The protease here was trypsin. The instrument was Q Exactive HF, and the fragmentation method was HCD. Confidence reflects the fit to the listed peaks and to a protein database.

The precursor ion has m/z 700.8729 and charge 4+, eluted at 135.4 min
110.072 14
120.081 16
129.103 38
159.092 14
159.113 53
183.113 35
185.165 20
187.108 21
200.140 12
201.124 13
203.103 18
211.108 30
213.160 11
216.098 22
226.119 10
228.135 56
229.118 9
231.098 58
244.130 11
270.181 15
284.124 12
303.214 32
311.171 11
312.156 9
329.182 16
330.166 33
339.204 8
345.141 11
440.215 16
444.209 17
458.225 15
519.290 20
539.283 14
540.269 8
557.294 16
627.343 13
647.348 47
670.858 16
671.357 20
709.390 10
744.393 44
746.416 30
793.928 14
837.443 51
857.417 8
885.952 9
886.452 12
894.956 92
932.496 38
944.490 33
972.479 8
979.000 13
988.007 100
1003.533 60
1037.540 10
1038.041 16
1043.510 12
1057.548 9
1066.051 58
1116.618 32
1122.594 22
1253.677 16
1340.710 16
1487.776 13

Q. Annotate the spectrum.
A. 303.21: y2 +RK | 519.29: y4 +TD | 647.35: y5 +Q | 746.42: y6 +V | 932.50: y7 +W | 1003.53: y8 +A | 1116.62: y9 +L | 1253.68: y10 +H | 627.34: y10^2+ | 1340.71: y11 +S | 670.86: y11^2+ | 1487.78: y12 +F | 744.39: y12^2+ | 793.93: y13^2+ +V | 837.44: y14^2+ +S | 894.96: y15^2+ +D | 944.49: y16^2+ +V | 988.01: y17^2+ +S | 1037.54: y18^2+ +V | 1066.05: y19^2+ +G | 1122.59: y20^2+ +L | 228.14: b2 +LN | 329.18: b3 +T | 458.23: b4 +E | 557.29: b5 +V | 129.10: y1-H2O | 885.95: y15-H2O^2+ | 979.00: y17-H2O^2+ | 1057.55: y19-NH3^2+ | 211.11: b2-NH3 | 311.17: b3-H2O | 312.16: b3-NH3 | 440.22: b4-H2O | 539.28: b5-H2O | 540.27: b5-NH3 | 709.39: b7-H2O | 200.14: a2 | 159.11: VS-CO internal | 185.17: VL-CO internal | 187.11: VS internal | 201.12: EV-CO internal | 203.10: TE-CO internal | 213.16: VL internal | 216.10: NT internal | 226.12: GVS-H2O internal | 229.12: EV internal | 231.10: TE internal | 244.13: GVS internal | 270.18: VLG internal | 330.17: TEV internal | 345.14: NTE internal | 444.21: NTEV internal | 110.07: imm H | 120.08: imm F | 159.09: imm W | 671.36: y11^2+ iso1 | 886.45: y15-H2O^2+ iso1 | 1038.04: y18^2+ iso1

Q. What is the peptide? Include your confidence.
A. LNTEVLGVSVDSVFSHLAWVQTDRK
Certainty: 99%